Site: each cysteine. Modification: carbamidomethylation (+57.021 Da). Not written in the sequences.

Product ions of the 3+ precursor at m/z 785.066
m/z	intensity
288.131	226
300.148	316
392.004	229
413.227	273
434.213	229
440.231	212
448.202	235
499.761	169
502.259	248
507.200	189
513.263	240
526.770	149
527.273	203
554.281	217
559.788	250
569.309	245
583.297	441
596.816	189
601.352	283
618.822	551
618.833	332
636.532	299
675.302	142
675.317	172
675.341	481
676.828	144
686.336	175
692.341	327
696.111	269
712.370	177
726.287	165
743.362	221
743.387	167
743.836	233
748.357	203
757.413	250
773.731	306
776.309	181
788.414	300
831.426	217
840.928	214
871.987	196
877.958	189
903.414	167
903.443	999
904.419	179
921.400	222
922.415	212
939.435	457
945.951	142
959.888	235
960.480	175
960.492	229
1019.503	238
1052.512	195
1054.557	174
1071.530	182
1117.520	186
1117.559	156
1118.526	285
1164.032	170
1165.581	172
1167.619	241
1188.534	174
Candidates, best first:
1. TIWDHATNLLADVDLDQDGLK [0.90]
Modified residues: none
Molecular formula: C103H161N27O36
Theoretical neutral mass: 2352.1598 Da
Bond coverage: 7 of 20
Protein: VCBS repeat-containing protein (NEF87_004126, A0ABY6HWT4)
Position in protein: 1091-1111
Organism: Candidatus Lokiarchaeum
Neutral mass: 2352.176 Da
Residues the ladder does not order: T1-N8, D12-V13, D16-K21
Peak identities: [(675.341, "y6"), (788.414, "y7 +L"), (903.443, "y8 +D"), (1117.520, "y10 +DV"), (939.435, "b8"), (1052.512, "b9 +L"), (526.770, "b9^2+"), (1165.581, "b10 +L"), (583.297, "b10^2+"), (618.822, "b11^2+ +A"), (1117.559, "y20-18^2+"), (922.415, "b8-17"), (831.426, "b15-17^2+")]

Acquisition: Derived from Candidatus Lokiarchaeum ossiferum. Recorded for this sample: material: formaldehyde-crosslinked cell lysate; treatment: IgG beads (control); extract: immunoprecipitation, on-bead digest. Protease: trypsin. Source instrument: timsTOF HT.